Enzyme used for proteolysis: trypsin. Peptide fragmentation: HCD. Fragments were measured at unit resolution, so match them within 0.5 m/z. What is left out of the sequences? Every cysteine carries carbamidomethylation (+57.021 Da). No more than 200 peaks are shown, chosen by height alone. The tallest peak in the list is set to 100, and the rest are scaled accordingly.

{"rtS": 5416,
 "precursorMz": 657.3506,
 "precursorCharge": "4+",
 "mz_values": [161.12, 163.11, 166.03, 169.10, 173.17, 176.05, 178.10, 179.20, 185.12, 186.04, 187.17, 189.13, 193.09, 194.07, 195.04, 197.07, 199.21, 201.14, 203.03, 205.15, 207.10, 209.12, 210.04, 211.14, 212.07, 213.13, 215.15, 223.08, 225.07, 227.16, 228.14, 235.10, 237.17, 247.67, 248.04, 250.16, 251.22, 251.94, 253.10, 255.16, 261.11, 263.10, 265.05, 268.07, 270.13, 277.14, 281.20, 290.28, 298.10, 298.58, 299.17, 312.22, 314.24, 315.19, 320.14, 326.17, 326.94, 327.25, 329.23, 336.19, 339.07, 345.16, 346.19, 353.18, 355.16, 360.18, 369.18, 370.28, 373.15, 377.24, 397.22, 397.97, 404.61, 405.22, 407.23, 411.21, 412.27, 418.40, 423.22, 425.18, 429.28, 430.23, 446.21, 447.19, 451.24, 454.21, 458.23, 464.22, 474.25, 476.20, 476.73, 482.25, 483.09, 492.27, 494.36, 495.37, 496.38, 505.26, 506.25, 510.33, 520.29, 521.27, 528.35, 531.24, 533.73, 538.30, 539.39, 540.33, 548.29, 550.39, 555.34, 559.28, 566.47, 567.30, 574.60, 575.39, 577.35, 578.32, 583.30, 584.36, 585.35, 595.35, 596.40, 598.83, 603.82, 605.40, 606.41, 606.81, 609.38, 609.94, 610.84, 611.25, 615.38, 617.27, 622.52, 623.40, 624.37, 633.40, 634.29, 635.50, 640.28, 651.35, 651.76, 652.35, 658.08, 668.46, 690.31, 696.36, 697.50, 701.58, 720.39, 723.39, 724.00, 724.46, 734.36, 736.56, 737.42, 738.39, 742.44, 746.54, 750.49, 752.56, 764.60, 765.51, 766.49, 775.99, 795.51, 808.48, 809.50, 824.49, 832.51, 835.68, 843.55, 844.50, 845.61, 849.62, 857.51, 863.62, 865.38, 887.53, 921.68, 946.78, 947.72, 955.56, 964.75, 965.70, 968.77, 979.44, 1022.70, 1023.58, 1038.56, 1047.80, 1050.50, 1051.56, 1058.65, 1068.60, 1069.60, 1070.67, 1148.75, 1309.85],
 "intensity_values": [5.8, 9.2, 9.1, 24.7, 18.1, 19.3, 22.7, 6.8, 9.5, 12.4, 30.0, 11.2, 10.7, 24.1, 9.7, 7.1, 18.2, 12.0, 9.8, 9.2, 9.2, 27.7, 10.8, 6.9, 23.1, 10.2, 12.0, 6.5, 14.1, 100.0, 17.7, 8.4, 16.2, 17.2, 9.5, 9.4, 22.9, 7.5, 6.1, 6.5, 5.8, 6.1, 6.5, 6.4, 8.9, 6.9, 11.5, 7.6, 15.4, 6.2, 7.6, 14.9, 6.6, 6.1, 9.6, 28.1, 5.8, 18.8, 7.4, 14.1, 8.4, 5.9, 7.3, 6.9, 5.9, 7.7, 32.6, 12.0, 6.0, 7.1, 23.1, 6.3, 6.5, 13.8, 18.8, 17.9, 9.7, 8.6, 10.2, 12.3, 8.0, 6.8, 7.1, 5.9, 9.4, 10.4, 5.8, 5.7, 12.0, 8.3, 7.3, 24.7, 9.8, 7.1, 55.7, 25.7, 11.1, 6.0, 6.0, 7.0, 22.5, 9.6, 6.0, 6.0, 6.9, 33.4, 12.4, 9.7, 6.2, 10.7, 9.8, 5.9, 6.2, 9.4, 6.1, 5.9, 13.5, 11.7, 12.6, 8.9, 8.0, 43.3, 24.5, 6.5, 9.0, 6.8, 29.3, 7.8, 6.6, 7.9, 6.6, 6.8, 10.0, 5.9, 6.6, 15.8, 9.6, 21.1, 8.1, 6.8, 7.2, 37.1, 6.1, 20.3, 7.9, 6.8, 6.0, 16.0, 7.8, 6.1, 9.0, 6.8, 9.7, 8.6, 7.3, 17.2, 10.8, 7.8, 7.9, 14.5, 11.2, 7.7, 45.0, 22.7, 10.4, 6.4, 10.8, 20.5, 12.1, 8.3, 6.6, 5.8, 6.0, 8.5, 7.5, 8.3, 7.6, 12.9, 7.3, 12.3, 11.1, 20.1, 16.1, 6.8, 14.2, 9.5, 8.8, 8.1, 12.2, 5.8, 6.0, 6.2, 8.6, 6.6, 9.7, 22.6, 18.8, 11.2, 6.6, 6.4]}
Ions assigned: 326.17 = y3 +VHA | 397.22 = y4 +A | 494.36 = y5 +P | 595.35 = y6 +T | 742.44 = y7 +F | 857.51 = y8 +D | 1068.60 = y10 +PN | 314.24 = b3 +LLS | 451.24 = b4 +H | 538.30 = b5 +S | 651.35 = b6 +L | 764.60 = b7 +L | 863.62 = b8 +V | 1148.75 = b11 +TLA | 723.39 = b13(2+) +CH | 577.35 = y6-H2O | 1050.50 = y10-H2O | 633.40 = b6-H2O | 199.21 = a2 or y4(2+) | 209.12 = y2-H2O or b2-H2O | 227.16 = y2 or b2 | 634.29 = b6-H2O isotope | 765.51 = b7 isotope | 1069.60 = y10 isotope
Plausible peptides: {"LLSHSLLVTLACHLPNDFTPAVHA": "near certain"}
PTMs: only the fixed ones
Molecular formula: C119H188N32O33S
Calculated mass: 2625.3737 Da
Mass error: -0.2 ppm
Matched intensity: 24%
Backbone bonds with an ion: 15 of 23
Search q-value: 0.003
Precursor neutral mass: 2625.373 Da